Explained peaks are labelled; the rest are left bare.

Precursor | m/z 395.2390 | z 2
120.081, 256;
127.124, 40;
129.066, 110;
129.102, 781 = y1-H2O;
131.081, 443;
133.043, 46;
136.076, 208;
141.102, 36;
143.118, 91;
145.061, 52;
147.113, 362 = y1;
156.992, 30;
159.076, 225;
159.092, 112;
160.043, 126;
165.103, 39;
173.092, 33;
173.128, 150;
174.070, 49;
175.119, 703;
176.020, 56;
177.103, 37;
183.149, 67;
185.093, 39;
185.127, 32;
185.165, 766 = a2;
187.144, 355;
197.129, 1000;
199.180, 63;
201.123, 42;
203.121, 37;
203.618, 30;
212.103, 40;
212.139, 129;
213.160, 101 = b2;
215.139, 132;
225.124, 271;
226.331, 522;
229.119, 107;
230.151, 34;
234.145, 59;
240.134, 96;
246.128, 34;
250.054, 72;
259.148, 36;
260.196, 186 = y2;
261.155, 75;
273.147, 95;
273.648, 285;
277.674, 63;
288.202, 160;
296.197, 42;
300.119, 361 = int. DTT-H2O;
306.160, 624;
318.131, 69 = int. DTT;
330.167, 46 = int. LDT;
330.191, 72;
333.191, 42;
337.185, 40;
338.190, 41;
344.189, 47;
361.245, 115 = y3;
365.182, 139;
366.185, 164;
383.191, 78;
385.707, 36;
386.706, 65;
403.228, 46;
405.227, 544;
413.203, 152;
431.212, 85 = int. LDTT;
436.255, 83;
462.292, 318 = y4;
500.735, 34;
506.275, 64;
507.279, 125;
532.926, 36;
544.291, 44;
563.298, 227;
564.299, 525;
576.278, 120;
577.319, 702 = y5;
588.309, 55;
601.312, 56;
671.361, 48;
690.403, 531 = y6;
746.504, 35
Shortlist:
#1 VLDTTLK (confidence 0.99)
Modifications: none; Backbone bonds with an ion: 6 of 6; Species: Rattus norvegicus; Measured neutral mass: 788.463 Da

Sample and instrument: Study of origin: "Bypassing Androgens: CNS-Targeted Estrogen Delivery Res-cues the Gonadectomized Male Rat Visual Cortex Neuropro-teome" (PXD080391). The specimen is from Rattus norvegicus. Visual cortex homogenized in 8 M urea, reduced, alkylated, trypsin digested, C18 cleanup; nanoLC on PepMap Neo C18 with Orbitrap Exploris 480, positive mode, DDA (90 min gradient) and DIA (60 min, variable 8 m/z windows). Sample conditions: strain: Brown Norway; material: visual cortex. For digestion, trypsin was used. Mass spectrometer: Orbitrap Exploris 480.